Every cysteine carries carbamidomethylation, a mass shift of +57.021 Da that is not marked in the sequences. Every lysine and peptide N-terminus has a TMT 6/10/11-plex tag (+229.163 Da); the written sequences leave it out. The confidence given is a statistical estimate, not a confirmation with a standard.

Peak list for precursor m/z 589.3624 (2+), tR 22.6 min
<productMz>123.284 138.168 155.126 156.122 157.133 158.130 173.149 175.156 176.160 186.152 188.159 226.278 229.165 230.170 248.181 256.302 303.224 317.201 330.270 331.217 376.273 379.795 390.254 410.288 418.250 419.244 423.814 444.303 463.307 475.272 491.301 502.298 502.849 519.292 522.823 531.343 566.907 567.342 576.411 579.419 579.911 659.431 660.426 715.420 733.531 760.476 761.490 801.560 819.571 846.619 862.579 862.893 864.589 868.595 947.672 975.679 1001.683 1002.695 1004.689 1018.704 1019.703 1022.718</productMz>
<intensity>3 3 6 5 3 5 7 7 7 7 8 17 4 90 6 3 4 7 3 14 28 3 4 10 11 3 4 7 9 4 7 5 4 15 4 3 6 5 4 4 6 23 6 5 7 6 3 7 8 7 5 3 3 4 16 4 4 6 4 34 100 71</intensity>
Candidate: STTPVSK - strong
PTMs: only the fixed ones; Error: -1.5 ppm; Intensity explained: 30%; Precursor neutral mass: 1176.710 Da; Order not shown by the fragments: P4-V5
Peak identities: y1 = 376.273 | y2 = 463.307 | y4 = 659.431 | y5 = 760.476 | b1 = 317.201 | b2 = 418.250 | b3 = 519.292 | b5 = 715.420 | a2 = 390.254 | a3 = 491.301 | tag ion = 230.170

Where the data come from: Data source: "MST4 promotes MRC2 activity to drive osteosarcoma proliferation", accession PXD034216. Organism of origin: Homo sapiens. The enzyme used for digestion was trypsin. Instrument used: Orbitrap Fusion. Fragmentation used: HCD.